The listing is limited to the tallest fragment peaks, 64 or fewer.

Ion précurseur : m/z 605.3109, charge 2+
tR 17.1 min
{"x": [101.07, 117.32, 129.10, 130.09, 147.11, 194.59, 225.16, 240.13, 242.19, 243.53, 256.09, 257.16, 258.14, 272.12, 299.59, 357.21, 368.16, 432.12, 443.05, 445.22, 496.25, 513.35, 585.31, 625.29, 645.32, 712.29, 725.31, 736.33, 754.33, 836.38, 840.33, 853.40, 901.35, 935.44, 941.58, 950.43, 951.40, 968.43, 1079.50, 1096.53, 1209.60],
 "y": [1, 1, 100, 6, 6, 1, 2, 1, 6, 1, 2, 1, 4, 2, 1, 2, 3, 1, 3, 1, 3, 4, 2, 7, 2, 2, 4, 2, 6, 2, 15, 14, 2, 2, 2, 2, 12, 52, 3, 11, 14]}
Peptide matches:
1) LKDVEEAQQK + a sodium ion in place of a proton (+21.982 Da) (site open) [90%]
Annotated peaks: 101.07 = imm. Q | 129.10 = y1-H2O | 130.09 = y1-NH3 | 147.11 = y1 | 225.16 = b2-NH3 | 242.19 = b2 | 257.16 = y2-H2O | 258.14 = y2-NH3 | 357.21 = b3 | 585.31 = b5 | 625.29 = y5 | 736.33 = y6-H2O | 754.33 = y6 | 836.38 = y7-NH3 | 853.40 = y7 | 935.44 = b8 | 950.43 = y8-H2O | 951.40 = y8-NH3 | 968.43 = y8 | 1079.50 = y9-NH3 | 1096.53 = y9 | 1209.60 = prec

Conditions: Sample details: organism: Treponema sp. T19; material: cell pellet. Proteins were digested with trypsin. Measurements were performed with Q Exactive as the instrument.